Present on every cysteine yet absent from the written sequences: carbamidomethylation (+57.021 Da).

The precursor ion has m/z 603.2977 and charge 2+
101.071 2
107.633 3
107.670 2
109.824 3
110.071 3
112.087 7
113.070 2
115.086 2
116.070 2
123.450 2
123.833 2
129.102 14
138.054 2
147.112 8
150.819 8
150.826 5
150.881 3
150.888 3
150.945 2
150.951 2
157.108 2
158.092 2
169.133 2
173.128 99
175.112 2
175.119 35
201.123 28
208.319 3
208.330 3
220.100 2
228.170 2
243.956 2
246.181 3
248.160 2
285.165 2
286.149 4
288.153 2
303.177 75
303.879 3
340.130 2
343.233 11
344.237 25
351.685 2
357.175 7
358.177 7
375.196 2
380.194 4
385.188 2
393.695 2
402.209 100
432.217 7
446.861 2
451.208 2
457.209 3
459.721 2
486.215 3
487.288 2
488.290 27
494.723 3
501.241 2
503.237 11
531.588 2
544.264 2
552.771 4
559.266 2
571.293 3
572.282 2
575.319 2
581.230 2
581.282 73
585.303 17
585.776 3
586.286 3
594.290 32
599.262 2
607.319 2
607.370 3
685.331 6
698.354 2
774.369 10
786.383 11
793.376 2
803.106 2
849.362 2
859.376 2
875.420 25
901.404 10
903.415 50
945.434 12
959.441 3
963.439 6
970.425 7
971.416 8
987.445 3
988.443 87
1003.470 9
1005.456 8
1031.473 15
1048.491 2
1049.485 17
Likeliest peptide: TVSDTNREQR
P(correct): 0.99
Elemental formula: C46H80N18O20; Monoisotopic mass: 1204.5796 Da; Precursor error: +1.0 ppm; Matched intensity: 64%; Bond coverage: 8 of 9; Protein match: Titin (TTN, Q8WZ42); Location: 3923-3932; Taxon: Homo sapiens; Order taken from the database: N6-R7
Peak annotations: 175.119 = y1, 303.177 = y2, 432.217 = y3, 351.685 = y5(2+), 402.209 = y6(2+), 459.721 = y7(2+), 503.237 = y8(2+), 552.771 = y9(2+), 201.123 = b2, 288.153 = b3, 774.369 = b7, 903.415 = b8, 1031.473 = b9, 157.108 = y1-H2O, 158.092 = y1-NH3, 285.165 = y2-H2O, 286.149 = y2-NH3, 571.293 = y4-NH3, 685.331 = y5-NH3, 786.383 = y6-NH3, 393.695 = y6-NH3(2+), 901.404 = y7-NH3, 451.208 = y7-NH3(2+), 988.443 = y8-NH3, 494.723 = y8-NH3(2+), 544.264 = y9-NH3(2+), 486.215 = b5-H2O, 173.128 = a2, 875.420 = a8, 1003.470 = a9, 594.290 = prec-H2O(2+), 501.241 = internal TNRE, 101.071 = immonium Q, 112.087 = immonium R-NH3

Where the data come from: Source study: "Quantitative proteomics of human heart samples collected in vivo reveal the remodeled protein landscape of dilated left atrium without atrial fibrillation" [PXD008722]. organism=Homo sapiens. Experimental condition: material: right atrium biopsy; clinical group: mitral valve regurgitation; fraction: 2. The enzyme used for digestion was trypsin. The instrument was Q Exactive, and the fragmentation method was HCD.